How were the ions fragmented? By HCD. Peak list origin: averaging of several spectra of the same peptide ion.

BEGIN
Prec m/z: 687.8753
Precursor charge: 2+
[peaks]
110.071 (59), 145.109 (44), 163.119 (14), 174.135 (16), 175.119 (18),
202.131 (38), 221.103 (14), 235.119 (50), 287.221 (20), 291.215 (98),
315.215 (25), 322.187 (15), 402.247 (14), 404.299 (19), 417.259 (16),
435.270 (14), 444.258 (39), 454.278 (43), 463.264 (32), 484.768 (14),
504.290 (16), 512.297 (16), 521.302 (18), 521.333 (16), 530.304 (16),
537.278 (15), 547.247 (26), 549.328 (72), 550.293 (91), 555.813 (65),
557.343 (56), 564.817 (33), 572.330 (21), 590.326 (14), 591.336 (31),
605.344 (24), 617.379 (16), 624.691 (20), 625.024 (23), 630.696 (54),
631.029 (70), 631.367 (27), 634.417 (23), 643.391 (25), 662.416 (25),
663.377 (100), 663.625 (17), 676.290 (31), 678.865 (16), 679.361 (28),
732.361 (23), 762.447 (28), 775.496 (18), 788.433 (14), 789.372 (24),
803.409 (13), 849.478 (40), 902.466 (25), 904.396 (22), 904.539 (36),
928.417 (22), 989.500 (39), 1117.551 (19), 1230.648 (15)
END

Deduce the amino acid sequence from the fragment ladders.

For the precursor at m/z 687.8753 in charge state 2+, the neutral mass is 1373.736 Da.

y ions in order from the C-terminus, measured from water plus a proton (19.018):
y1 175.119: +156.101 = R
y2 322.187: +147.068 = F
y3 435.270: +113.083 = L/I
y4 572.330: +137.060 = H
y 732.361: +160.031 = possibly C + G
y 902.466: +170.105 = possibly A + V, or G + L/I
y 989.500: +87.034 = S
y 1117.551: +128.051 = Q
Last y ion to whole peptide (MH+): 257.19 = L/I with the terminal +144.10

The b ladder begins at 1.007 (a proton) and is read from the N-terminus:
b 530.304: +529.297 = a gap of unknown composition
b 643.391: +113.087 = L/I
b 803.409: +160.018 = possibly C + G

b 530.304 plus y 902.466 differs from the neutral mass plus two protons by 57.02 = G

Sequence with mass gaps: [iTRAQ4plex]-LQSGL<160.018>HLFR. I and L are not distinguished.

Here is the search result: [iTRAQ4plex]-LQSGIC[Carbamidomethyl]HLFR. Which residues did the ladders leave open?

160.018 = C[Carbamidomethyl] (calculated 160.031)
Calculated mass 1373.736 Da; observed 1373.736 Da.

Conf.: 0.99
Annotation:
110.071: imm(H)
145.109: tag ion
989.500: y8
679.361: precursor-NH3^2
643.391: b5
902.466: y7
732.361: y5
572.330: y4
1117.551: y9
175.119: y1
417.259: y3-H2O
512.297: b4-H2O
530.304: b4
678.865: precursor-H2O^2
322.187: y2
435.270: y3
803.409: b6